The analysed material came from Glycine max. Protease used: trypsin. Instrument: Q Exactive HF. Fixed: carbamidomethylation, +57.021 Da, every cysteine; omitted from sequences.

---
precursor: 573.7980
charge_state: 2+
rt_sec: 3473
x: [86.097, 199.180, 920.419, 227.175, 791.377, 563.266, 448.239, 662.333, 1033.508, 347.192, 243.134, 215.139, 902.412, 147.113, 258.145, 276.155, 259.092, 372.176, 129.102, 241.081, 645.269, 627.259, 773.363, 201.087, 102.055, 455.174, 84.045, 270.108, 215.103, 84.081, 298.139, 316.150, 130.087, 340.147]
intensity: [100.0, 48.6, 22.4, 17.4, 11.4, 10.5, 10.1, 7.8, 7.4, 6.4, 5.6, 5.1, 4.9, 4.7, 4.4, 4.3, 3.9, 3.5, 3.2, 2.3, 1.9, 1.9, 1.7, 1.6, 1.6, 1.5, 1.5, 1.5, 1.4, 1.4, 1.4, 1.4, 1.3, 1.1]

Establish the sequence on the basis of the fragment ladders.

The neutral mass calculated from the precursor m/z 573.7980 and charge 2+ is 1145.581 Da.

In the y series, reading runs from the C-terminus and begins at water plus a proton (19.018):
y1 147.113: +128.095 = K
y2 276.155: +129.042 = E
y3 347.192: +71.037 = A
y4 448.239: +101.047 = T
y5 563.266: +115.027 = D
y6 662.333: +99.067 = V
y7 791.377: +129.044 = E
y8 920.419: +129.042 = E
y9 1033.508: +113.089 = L/I
What is left from the last y ion to MH+: 113.08 = L/I

The matched peptide reads ILEEVDTAEK and has a calculated mass of 1145.582 Da. Caveat: nothing in these steps tells L from I.

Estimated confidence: near certain, 99%
Peak identities:
- imm. E-H2O, 84.045
- imm. K-NH3, 84.081
- imm. L/I, 86.097
- imm. E, 102.055
- y(1)-H2O, 129.102
- y(1)-NH3, 130.087
- y(1), 147.113
- a(2), 199.180
- internal AE, 201.087
- internal VD, 215.103
- internal LE-CO, 215.139
- b(2), 227.175
- internal EE-H2O, 241.081
- internal LE, 243.134
- y(2)-H2O, 258.145
- internal EE, 259.092
- y(2), 276.155
- internal VDT-H2O, 298.139
- internal VDT, 316.150
- y(3), 347.192
- internal LEE, 372.176
- y(4), 448.239
- y(5), 563.266
- y(6), 662.333
- y(7)-H2O, 773.363
- y(7), 791.377
- y(8)-H2O, 902.412
- y(8), 920.419
- y(9), 1033.508